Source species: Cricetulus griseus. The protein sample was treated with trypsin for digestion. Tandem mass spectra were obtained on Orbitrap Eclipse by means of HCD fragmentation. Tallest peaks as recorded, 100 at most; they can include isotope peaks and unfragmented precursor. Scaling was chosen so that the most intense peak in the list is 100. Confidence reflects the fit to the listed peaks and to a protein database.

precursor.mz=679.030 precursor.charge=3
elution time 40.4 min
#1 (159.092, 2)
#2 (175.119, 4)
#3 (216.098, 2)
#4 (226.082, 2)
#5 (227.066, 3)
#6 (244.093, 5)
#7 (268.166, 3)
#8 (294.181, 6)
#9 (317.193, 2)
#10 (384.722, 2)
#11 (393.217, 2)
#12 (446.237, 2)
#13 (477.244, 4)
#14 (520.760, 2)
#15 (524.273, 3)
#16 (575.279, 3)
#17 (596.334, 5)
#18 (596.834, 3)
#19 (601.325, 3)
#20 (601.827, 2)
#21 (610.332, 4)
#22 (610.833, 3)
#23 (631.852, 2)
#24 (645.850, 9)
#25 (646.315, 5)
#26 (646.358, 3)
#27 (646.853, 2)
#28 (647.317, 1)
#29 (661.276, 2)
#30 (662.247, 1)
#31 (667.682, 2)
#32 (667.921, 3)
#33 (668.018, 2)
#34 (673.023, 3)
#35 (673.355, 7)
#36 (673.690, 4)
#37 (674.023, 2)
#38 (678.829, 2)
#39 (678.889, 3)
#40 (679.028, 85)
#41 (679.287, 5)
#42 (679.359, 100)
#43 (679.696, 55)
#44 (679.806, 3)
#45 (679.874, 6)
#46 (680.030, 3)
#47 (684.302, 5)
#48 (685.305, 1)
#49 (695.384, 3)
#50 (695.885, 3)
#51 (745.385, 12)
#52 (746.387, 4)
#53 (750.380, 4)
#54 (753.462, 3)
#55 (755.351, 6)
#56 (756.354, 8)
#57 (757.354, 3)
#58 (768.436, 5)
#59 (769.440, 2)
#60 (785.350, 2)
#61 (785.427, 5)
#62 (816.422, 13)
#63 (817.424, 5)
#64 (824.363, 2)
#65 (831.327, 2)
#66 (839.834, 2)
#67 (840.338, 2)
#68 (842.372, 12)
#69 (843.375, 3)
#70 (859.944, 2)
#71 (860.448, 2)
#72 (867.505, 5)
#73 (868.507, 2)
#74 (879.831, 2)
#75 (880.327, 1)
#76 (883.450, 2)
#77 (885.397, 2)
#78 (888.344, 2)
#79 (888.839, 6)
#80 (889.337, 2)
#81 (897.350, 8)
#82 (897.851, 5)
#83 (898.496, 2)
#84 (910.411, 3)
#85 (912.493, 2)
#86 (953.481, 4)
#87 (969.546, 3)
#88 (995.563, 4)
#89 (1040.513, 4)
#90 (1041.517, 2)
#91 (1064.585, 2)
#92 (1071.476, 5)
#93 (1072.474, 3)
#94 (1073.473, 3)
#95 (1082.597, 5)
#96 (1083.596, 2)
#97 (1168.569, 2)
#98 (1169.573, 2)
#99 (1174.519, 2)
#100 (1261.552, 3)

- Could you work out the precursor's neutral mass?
  2034.068 Da = 3 × (m/z − 1.00728).

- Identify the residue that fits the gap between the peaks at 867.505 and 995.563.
  The step is 128.058; glutamine (Q) has residue mass 128.059 and matches it.

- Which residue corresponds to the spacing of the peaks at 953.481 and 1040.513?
  The step is 87.032; serine (S) has residue mass 87.032 and matches it.

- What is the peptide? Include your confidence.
  LRGIEQAVQSHAVAEEAAR - almost certain, 99%

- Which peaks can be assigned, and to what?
  175.119 is y1 +R, 317.193 is y3 +AA, 446.237 is y4 +E, 575.279 is y5 +E, 646.315 is y6 +A, 745.385 is y7 +V, 816.422 is y8 +A, 953.481 is y9 +H, 477.244 is y9 2+, 1040.513 is y10 +S, 520.760 is y10 2+, 1168.569 is y11 +Q, 883.450 is y17 2+, 768.436 is b7, 384.722 is b7 2+, 867.505 is b8 +V, 995.563 is b9 +Q, 1082.597 is b10 +S, 610.332 is b11 2+ +H, 645.850 is b12 2+ +A, 695.384 is b13 2+ +V, 859.944 is b16 2+ +AEE, 1064.585 is b10-H2O, 601.325 is b11-H2O 2+, 673.023 is precursor-H2O 3+, 673.355 is precursor-NH3 3+, 679.028 is precursor 3+, 216.098 is int(QS), 601.827 is b11-H2O 2+ isotope, 610.833 is b11 2+ isotope, 646.358 is b12 2+ isotope, 647.317 is y6 isotope, 673.690 is precursor-NH3 3+ isotope, 674.023 is precursor-NH3 3+ 2nd isotope, 679.359 is precursor 3+ isotope, 679.696 is precursor 3+ 2nd isotope, 680.030 is precursor 3+ 3rd isotope, 695.885 is b13 2+ isotope, 746.387 is y7 isotope, 769.440 is b7 isotope, 817.424 is y8 isotope, 860.448 is b16 2+ isotope, 868.507 is b8 isotope, 1041.517 is y10 isotope, 1083.596 is b10 isotope, 1169.573 is y11 isotope

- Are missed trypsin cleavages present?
  Cleavage did not occur after R2; the total is 1.

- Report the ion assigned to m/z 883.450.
  The signal at m/z 883.450 corresponds to y17 2+, namely the last 17 residues (GIEQAVQSHAVAEEAAR), charge 2+.

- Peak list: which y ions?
  y1, y3, y4, y5, y6, y7, y8, y9, y10, y11 and y17.